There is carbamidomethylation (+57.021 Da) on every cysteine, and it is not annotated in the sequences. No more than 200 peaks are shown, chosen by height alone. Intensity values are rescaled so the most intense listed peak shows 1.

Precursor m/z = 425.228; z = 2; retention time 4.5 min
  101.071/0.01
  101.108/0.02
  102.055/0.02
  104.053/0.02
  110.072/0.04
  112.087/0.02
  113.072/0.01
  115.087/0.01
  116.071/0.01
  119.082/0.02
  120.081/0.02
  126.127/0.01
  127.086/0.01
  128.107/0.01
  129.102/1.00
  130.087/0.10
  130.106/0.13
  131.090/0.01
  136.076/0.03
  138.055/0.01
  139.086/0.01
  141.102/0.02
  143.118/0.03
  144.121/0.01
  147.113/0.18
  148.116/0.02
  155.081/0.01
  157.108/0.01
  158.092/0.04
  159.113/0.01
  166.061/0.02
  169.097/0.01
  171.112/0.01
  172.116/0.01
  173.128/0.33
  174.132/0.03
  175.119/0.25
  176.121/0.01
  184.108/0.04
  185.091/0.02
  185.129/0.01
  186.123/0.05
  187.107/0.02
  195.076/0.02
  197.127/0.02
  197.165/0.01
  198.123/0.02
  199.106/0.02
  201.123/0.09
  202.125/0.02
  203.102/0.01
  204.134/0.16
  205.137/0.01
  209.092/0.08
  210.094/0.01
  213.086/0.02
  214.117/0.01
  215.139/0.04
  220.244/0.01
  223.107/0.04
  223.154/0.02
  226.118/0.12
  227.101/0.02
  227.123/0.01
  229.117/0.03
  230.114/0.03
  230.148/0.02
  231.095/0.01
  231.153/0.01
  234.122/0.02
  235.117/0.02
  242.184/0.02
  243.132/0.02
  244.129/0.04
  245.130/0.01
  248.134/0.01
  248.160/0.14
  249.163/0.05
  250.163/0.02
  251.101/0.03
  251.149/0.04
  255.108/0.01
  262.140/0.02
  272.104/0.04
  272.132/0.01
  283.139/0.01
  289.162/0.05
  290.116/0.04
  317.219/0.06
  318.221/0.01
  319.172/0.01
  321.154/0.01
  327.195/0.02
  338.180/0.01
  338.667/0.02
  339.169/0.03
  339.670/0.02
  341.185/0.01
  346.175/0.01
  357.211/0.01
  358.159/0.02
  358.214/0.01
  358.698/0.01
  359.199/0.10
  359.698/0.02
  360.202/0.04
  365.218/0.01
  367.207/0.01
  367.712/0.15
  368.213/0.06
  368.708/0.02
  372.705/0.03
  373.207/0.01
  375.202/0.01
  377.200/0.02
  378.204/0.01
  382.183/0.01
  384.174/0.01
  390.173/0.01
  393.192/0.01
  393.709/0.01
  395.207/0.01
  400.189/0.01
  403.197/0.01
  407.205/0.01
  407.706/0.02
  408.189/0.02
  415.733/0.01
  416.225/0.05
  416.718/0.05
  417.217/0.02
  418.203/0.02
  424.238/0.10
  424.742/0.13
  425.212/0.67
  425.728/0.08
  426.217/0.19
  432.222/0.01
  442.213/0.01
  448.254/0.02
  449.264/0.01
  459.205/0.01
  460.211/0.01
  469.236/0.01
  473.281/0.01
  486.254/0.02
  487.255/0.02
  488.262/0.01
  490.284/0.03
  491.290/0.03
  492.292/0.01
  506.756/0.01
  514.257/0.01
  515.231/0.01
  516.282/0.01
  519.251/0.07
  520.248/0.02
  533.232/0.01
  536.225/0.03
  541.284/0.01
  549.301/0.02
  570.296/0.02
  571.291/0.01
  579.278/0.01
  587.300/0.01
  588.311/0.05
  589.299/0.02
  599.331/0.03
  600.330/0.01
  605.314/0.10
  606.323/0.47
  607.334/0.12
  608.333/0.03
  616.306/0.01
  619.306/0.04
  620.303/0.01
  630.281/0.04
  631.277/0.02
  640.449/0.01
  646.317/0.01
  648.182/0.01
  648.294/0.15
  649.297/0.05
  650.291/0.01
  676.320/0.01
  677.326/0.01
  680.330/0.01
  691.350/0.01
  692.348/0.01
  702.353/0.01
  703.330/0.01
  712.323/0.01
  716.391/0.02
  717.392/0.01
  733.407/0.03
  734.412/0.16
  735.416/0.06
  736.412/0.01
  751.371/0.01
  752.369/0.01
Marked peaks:
  129.102 y1-H2O+
  606.323 y6+
  147.113 y1+
  204.134 y2+
  734.412 y7+
  367.712 y7++
  130.106 y1-H2O+ 13C
  226.118 b2-H2O+
  130.087 y1-NH3+
  359.199 y7-NH3++
  735.416 y7+ 13C
  317.219 y3+
  368.213 y7++ 13C
  588.311 y6-H2O+
  416.225 prec-H2O++
  186.123 y2-H2O+
  416.718 prec-NH3++
  290.116 int. GTM
  244.129 b2+
  272.104 int. GTM-H2O
  359.698 y7-NH3++ 13C
  448.254 y4+
  227.101 b2-NH3+
  148.116 y1+ 13C
  589.299 y6-NH3+
  101.108 imm(K)
  549.301 y5+
  187.107 y2-NH3+
  104.053 imm(M)
  417.217 prec-NH3++ 13C
  533.232 b5+
  283.139 b3-H2O+
  403.197 int. GTML
  205.137 y2+ 13C
  131.090 y1-NH3+ 13C
  346.175 int. TML
  646.317 b6+
  703.330 b7+
  515.231 b5-H2O+
  318.221 y3+ 13C
  227.123 b2-H2O+ 13C
Suggested sequence: DKGTMLGK (high, 99%)
Elemental formula: C35H64N10O12S
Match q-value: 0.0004
Neutral mass: 848.441 Da

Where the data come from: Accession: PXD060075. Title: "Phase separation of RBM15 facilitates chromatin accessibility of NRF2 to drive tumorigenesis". The sample was sourced from Homo sapiens. Sample details: extract: immunoprecipitate, in-gel digest. Protease for the digest: trypsin. Acquired on Q Exactive with HCD.